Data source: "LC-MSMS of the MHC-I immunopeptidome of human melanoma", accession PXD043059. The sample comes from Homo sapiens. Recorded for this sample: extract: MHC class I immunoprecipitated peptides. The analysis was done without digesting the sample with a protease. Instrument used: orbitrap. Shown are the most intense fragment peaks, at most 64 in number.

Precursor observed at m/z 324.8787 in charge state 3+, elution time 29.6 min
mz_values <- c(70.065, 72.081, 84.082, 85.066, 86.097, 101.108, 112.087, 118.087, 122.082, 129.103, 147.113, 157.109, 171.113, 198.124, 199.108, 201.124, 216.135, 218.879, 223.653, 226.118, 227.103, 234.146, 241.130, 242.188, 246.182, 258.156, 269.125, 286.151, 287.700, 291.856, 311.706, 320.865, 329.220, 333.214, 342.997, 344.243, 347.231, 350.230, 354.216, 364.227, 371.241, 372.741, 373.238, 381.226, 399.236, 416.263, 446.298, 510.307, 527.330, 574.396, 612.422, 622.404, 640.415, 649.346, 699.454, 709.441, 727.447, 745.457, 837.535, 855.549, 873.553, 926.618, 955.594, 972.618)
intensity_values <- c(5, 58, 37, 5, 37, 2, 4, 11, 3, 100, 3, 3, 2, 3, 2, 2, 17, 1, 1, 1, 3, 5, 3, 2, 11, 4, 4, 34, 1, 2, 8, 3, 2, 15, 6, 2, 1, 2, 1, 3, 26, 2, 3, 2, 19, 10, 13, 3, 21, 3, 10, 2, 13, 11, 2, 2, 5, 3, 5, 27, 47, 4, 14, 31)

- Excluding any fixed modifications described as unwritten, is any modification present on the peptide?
  The answer is no.

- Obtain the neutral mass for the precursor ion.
  With 1.00728 as the proton mass, (m/z − 1.00728) × 3 = 971.614 Da.

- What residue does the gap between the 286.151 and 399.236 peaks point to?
  With a residue mass of 113.084, leucine or isoleucine (L/I) matches the gap of 113.085.

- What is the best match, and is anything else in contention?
  RELKLSKV
Assignment confidence: firm
Lower-ranked matches: none

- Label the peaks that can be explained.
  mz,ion
72.08,imm V
84.08,imm K-NH3
86.10,imm L/I
286.15,b2
972.62,precursor
855.55,b7
371.24,a3
527.33,b4
399.24,b3
216.14,int(SK)
333.21,y3
640.42,b5
446.30,y4
246.18,y2
118.09,y1
612.42,a5
311.71,b5-H2O++
837.54,b7-H2O
727.45,b6
258.16,a2
269.13,b2-NH3
112.09,imm R-NH3
574.40,y5
364.23,b6++
510.31,b4-NH3
198.12,int(SK-H2O)
381.23,b3-H2O
344.24,y6++
242.19,int(LK)
709.44,b6-H2O
329.22,int(KLS)
699.45,a6
622.40,b5-H2O
201.12,int(LS)
101.11,imm K
223.65,y4++
287.70,y5++

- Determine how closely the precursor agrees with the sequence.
  We calculate m/z 324.8782, so the error is +1.5 ppm.

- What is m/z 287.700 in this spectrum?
  m/z 287.700, ion y5++, the last 5 residues (KLSKV), charge 2+.

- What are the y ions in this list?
  y1, y2, y3, y4, y5 and y6.